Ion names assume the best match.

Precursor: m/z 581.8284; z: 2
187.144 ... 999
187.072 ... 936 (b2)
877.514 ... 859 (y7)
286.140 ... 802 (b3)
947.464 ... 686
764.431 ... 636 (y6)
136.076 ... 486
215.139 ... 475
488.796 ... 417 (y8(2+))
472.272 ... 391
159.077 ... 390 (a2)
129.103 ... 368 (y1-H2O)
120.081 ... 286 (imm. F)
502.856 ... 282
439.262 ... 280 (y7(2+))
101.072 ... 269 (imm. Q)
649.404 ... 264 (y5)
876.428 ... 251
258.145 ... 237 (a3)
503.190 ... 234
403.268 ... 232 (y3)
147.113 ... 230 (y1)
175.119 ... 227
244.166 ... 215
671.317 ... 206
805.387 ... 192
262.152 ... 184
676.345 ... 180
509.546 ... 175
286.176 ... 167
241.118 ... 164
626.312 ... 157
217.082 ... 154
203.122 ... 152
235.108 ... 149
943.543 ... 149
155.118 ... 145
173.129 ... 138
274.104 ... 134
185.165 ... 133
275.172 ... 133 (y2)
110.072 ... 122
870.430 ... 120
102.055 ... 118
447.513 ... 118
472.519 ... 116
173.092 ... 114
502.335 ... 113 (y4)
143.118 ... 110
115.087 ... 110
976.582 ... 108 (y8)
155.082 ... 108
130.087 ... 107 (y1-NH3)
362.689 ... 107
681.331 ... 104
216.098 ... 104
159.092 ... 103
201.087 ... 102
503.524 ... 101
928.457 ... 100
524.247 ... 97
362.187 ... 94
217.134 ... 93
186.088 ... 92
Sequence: DAVLDFVKQK, probability 99%
Monoisotopic mass: 1161.6394 Da | Precursor error: +2.5 ppm | Bond coverage: 8 of 9 | Order not fixed by the main ion series: D1-A2

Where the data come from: The sample material stems from Homo sapiens. Sample details: strain: K562; material: cytoplasmic fraction; extract: total protein; method: nanoLC-MS/MS Q Exactive Plus, data-dependent. Proteins were digested with trypsin. Ion dissociation was performed by HCD.